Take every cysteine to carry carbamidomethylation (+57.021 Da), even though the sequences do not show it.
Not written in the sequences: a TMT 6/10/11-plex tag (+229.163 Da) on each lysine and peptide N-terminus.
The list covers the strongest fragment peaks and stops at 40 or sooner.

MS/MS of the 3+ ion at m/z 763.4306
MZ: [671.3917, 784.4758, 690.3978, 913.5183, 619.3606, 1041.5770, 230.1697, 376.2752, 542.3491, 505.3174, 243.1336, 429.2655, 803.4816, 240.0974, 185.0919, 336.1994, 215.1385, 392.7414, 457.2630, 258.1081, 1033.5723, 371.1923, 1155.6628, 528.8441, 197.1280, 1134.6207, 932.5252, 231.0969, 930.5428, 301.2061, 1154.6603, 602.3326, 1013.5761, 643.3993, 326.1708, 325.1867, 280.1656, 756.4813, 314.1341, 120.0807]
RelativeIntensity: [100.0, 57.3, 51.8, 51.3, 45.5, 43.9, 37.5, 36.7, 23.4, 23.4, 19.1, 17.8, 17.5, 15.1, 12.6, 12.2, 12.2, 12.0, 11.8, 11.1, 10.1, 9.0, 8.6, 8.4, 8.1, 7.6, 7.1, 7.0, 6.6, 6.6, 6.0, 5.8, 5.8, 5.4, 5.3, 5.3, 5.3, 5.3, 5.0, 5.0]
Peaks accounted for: 197.1280: int. LT-H2O | 215.1385: int. LT | 230.1697: tag ion | 231.0969: int. TE | 240.0974: int. EQ-H2O | 243.1336: int. LQ[Deamidated] | 258.1081: int. EQ | 301.2061: b1 | 371.1923: int. QLQ[Deamidated] | 376.2752: y1 | 429.2655: b2 | 505.3174: y2 | 542.3491: b3 | 602.3326: y3-NH3 | 619.3606: y3 | 643.3993: a4 | 671.3917: b4 | 690.3978: y4 | 756.4813: a5 | 784.4758: b5 | 803.4816: y5 | 913.5183: b6 | 932.5252: y6 | 1013.5761: a7 | 1033.5723: y7 | 1041.5770: b7 | 1134.6207: y8 | 1154.6603: b8
Peptide candidates:
#1 AQLQ[Deamidated]IEQLTTELANEK | 99%
Molecular formula: C94[13C]8H172N22[15N]2O34 | Theoretical neutral mass: 2287.2677 Da | Precursor error: +1.0 ppm

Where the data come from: Sample source (organism): Drosophila melanogaster. Sample details: material: embryos; time: 18-24 h after egg laying; extract: anti-HA immunoprecipitation; mixed conditions: BRWD3-HA IP and Oregon-R control IP, 3 replicates each. Enzyme used for proteolysis: trypsin. Recorded with HCD fragmentation (instrument: Orbitrap Fusion).